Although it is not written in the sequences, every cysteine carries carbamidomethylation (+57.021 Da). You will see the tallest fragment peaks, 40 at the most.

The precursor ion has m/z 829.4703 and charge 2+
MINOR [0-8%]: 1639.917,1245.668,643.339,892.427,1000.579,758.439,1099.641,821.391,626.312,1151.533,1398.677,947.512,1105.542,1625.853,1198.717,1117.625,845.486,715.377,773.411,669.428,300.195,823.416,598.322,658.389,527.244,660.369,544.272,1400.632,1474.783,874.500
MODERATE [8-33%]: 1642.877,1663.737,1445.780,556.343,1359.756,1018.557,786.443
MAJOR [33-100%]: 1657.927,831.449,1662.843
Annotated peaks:
- y11, 1245.668
- y13 +SI, 1445.780
- b3 +LVS, 300.195
- precursor, 1657.927
Call: LVSIDSKAIVDGNLK(+86.04)
Probability: 25%
Not ruled out: LVSIDSK(+86.04)AIVDGNLK (prob. 15%)
Localization is not certain.
Neutral mass: 1656.926 Da

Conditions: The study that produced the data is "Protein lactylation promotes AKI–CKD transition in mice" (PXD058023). Organism: Mus musculus. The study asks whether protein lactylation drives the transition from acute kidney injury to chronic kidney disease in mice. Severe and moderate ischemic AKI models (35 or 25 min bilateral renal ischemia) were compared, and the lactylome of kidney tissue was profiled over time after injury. The proteins underwent trypsin digestion. Measurements were performed with timsTOF Pro as the instrument. Where isotope peaks gave a fragment's charge, it was converted to its singly charged m/z.